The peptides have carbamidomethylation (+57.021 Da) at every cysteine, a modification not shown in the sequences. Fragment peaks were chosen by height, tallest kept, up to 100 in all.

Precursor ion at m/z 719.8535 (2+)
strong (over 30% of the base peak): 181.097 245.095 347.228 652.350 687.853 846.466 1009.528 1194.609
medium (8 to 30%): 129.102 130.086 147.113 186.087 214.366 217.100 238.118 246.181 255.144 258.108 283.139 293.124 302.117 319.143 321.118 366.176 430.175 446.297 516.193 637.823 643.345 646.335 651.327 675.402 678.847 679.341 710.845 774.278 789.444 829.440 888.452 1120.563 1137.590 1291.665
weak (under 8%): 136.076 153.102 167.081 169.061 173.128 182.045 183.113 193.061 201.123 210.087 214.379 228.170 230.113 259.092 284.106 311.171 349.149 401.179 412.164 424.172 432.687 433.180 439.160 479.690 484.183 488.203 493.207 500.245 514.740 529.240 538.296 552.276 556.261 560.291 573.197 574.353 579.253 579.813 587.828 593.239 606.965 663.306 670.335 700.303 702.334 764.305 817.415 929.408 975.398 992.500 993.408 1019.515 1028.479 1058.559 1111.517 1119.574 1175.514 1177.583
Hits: {"M(ox)PGQYGNTQVTVK": 0.99}
Modifications: oxidation on M1
Calculated mass: 1437.6922 Da
Intensity explained: 65%
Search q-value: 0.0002
Precursor neutral mass: 1437.692 Da
Residues whose order the peaks leave open: none
Identified fragments:
y(1) 147.113
y(2) 246.181
y(3) 347.228
y(4) 446.297
y(5) 574.353
y(6) 675.402
y(7) 789.444
y(8) 846.466
y(9) 1009.528
y(10) 1137.590
y(11) 1194.609
y(12) 1291.665
y(12)²⁺ 646.335
b(2) 245.095
b(3) 302.117
b(4) 430.175
b(5) 593.239
b(7) 764.305
b(9) 993.408
y(1)-H2O 129.102
y(1)-NH3 130.086
y(2)-H2O 228.170
y(8)-NH3 829.440
y(9)-NH3 992.500
y(10)-H2O 1119.574
y(10)-NH3 1120.563
y(10)-H2O²⁺ 560.291
y(11)-NH3 1177.583
y(12)-NH3²⁺ 637.823
b(2)-CH4SO 181.097
b(3)-CH4SO 238.118
b(3)-H2O 284.106
b(4)-CH4SO 366.176
b(4)-H2O 412.164
b(5)-CH4SO 529.240
b(7)-CH4SO 700.303
b(9)-CH4SO 929.408
b(9)-H2O 975.398
b(10)-CH4SO 1028.479
b(11)-H2O 1175.514
a(2) 217.100
parent-CH4SO²⁺ 687.853
parent-H2O²⁺ 710.845
internal-VT-CO 173.128
internal-VT-H2O 183.113
internal-GQ 186.087
internal-VT 201.123
internal-TQ 230.113
internal-PGQ 283.139
internal-GQY 349.149
internal-GNTQ 401.179
immonium Y 136.076

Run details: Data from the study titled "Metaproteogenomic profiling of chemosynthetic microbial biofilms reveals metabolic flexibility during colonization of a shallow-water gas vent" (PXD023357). Conditions of this sample: organism: microbial mat metagenome (Epsilon- and Gammaproteobacteria); material: filamentous microbial biofilm; setting: shallow-water marine gas vent, about 3 m depth; extract: total protein, Laemmli buffer and urea, in-gel trypsin digest; method: label-free nanoLC-MS/MS, C18, Q Exactive HF, data-dependent acquisition. The enzyme used for digestion was trypsin.